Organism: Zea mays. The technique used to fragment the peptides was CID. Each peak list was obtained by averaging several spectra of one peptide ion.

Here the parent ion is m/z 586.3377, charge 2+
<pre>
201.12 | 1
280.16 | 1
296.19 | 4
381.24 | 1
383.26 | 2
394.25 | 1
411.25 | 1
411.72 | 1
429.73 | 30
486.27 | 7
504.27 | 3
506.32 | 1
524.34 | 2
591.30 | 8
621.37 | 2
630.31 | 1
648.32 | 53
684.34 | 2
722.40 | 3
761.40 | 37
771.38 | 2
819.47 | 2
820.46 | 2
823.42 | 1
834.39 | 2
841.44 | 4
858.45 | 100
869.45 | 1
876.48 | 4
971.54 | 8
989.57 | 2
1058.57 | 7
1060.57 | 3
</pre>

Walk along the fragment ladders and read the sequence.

Taking the precursor at m/z 586.3377 with its charge of 2+, we get a neutral mass of 1170.661 Da.

y-ion ladder, read starting at the C-terminus, from H2O plus a proton (19.018):
y? 504.27: +485.25 = residues left unassigned
y? 591.30: +87.03 = S
y? 648.32: +57.02 = G
y? 761.40: +113.08 = L/I
y? 858.45: +97.05 = P
y? 971.54: +113.09 = L/I
y? 1058.57: +87.03 = S
The whole peptide (MH+) lies 113.10 above the last y ion, matching L/I

b ladder, starting at 1.007 for a proton, read from the N-terminus:
b2 201.12: +200.11 = a gap consistent with L/I + S, or T + V
b4 411.25: +210.13 = a gap consistent with L/I + P
b5 524.34: +113.09 = L/I

So far the sequence reads LSLPLGS(485.25 Da), with masses in place of the unread parts. I and L are not distinguished.

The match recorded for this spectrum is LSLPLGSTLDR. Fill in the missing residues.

TLDR accounts for the 485.25 gap (calc. 485.260).
Its calculated mass is 1170.661 Da, and the precursor gives 1170.661.

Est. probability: 99%
Interpreted peaks:
504.27,y4
591.30,y5
648.32,y6
761.40,y7
858.45,y8
429.73,y8^2+
971.54,y9
486.27,y9^2+
1058.57,y10
201.12,b2
411.25,b4
524.34,b5
630.31,y6-H2O
296.19,b3-H2O
383.26,a4
381.24,int LPLG